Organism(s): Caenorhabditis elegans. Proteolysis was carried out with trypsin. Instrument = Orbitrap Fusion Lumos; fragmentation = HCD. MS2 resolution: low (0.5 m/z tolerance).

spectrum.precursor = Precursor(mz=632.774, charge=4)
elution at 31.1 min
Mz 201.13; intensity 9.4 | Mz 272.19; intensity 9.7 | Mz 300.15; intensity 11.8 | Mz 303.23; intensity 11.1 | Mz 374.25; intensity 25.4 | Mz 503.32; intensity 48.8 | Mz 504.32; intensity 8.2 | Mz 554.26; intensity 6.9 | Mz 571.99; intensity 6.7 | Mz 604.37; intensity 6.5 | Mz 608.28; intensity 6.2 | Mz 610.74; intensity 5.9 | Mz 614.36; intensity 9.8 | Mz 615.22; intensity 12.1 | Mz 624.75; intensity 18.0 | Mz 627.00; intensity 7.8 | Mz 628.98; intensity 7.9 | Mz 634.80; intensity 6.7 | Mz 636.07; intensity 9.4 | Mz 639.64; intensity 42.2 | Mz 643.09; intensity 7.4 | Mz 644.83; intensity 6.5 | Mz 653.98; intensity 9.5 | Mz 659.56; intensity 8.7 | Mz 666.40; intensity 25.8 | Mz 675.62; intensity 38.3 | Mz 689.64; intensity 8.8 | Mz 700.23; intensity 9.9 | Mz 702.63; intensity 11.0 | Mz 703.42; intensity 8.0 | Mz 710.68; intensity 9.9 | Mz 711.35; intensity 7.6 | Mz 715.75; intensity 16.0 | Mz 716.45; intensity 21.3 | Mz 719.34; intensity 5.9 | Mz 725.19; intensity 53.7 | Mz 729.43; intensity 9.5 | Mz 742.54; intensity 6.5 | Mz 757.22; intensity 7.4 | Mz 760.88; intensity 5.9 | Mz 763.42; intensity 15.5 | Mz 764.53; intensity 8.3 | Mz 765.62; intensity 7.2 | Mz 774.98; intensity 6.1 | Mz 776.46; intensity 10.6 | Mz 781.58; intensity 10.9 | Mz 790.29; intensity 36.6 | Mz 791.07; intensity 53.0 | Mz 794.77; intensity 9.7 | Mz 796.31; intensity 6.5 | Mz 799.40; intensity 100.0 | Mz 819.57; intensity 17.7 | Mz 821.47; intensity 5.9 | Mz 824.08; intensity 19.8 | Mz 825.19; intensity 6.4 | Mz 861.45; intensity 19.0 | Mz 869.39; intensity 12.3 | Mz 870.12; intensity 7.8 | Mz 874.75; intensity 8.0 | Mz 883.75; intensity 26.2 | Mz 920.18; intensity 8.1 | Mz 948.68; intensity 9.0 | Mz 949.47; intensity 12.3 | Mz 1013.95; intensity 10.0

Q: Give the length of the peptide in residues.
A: Residue count: 20.

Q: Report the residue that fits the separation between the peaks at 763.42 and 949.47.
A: For a gap of 186.05, the match is tryptophan (W), with residue mass 186.08.

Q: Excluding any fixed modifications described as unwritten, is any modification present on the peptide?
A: No, there is none to report.

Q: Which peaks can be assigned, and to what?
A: y2 +QR at 303.23 | y3 +A at 374.25 | y4 +E at 503.32 | y6 +ME at 763.42 | y7 +W at 949.47 | y12++ at 791.07 | b10++ at 624.75 | b11++ +T at 675.62 | b12++ +V at 725.19 | b13++ +M at 790.29 | b14++ +W at 883.75 | y5-H2O at 614.36 | b11-H2O++ at 666.40 | b13-H2O++ at 781.58 | y4 M+1 at 504.32 | y6 M+1 at 764.53

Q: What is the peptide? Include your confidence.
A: AAYNEHDFYHTVMWMEEAQR
Probability: 99%
Next best: nothing close

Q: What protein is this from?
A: Prolyl 4-hydroxylase subunit alpha-1 (dpy-18, Q10576), residues 172 to 191 (shared; other genes: 1).